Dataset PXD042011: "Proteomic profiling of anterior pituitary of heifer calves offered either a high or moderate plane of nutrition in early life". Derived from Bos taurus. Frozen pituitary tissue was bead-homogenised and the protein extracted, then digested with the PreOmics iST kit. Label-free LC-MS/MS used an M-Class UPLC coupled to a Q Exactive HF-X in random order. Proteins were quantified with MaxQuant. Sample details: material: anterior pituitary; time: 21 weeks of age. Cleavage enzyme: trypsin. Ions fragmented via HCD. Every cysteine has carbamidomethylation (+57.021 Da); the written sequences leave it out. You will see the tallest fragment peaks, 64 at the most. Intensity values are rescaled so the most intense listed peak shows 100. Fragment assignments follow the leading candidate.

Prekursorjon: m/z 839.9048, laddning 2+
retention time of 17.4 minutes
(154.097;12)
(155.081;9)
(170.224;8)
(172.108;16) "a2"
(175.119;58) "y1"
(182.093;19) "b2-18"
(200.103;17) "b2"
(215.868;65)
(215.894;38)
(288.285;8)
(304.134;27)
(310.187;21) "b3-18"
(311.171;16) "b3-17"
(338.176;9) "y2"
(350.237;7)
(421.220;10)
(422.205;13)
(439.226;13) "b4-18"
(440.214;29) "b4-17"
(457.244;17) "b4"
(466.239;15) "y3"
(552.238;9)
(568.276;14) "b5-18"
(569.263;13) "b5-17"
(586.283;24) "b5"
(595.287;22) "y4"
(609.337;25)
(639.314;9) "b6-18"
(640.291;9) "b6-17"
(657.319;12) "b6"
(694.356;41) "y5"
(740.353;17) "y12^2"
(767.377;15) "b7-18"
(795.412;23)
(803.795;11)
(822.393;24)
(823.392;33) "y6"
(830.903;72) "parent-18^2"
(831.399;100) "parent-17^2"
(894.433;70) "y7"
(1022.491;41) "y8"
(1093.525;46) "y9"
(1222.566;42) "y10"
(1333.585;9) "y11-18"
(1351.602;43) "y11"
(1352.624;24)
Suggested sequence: QAKEEAQAEVEQYR
Estimated confidence: 0.99
PTMs: none; Chemical formula: C70H111N21O27; Calculated monoisotopic mass: 1677.7958 Da; Precursor error: -0.5 ppm; Intensity explained: 73%; Measured neutral mass: 1677.795 Da